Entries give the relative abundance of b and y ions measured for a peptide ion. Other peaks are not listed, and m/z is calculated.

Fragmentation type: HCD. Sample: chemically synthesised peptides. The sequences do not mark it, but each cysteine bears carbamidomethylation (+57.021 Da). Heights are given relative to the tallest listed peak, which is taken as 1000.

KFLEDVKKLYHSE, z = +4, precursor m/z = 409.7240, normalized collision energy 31
148.060;515 (y1)
235.092;333 (y2)
276.171;121 (b2)
324.653;30 (y5++)
335.191;1000 (y8+++)
372.151;212 (y3)
388.701;61 (y6++)
389.255;182 (b3)
452.748;576 (y7++)
454.242;91 (y11+++)
496.945;30 (b12+++)
502.282;303 (y8++)
518.297;61 (b4)
535.215;151 (y4)
559.796;273 (y9++)
624.317;364 (y10++)
633.324;273 (b5)
648.299;121 (y5)
680.859;303 (y11++)
776.394;212 (y6)
904.489;91 (y7)

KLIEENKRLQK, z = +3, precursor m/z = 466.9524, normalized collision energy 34
147.113;140 (y1)
242.186;50 (b2)
275.171;20 (y2)
336.729;20 (y5++)
355.270;40 (b3)
388.255;40 (y3)
393.751;90 (y6++)
458.272;130 (y7++)
484.313;20 (b4)
522.793;440 (y8++)
544.357;120 (y4)
579.336;1000 (y9++)
613.356;30 (b5)
626.872;150 (b10++)
635.878;950 (y10++)
672.452;70 (y5)
786.494;120 (y6)
855.493;10 (b7)
915.537;170 (y7)
1044.580;240 (y8)
1157.664;10 (y9)

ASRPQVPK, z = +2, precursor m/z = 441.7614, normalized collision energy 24
147.113;50 (y1)
159.076;10 (b2)
244.166;830 (y2)
270.648;30 (b5++)
315.178;60 (b3)
320.182;60 (b6++)
343.234;30 (y3)
368.709;50 (b7++)
540.289;130 (b5)
568.345;50 (y5)
639.357;1000 (b6)

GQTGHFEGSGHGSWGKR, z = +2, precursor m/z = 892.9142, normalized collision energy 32
175.119;470 (y1)
186.087;130 (b2)
360.235;140 (y3)
481.215;430 (b5)
546.315;160 (y4)
628.284;360 (b6)
633.347;150 (y5)
652.810;160 (y12++)
690.368;340 (y6)
721.340;680 (y13++)
749.850;470 (y14++)
757.326;260 (b7)
800.374;640 (y15++)
814.348;90 (b8)
827.427;180 (y7)
901.380;140 (b9)
971.481;180 (y9)
1028.502;940 (y10)
1095.460;80 (b11)
1152.482;90 (b12)
1157.545;730 (y11)
1304.613;1000 (y12)
1425.593;90 (b14)
1441.672;110 (y13)
1498.693;110 (y14)
1610.709;120 (b16)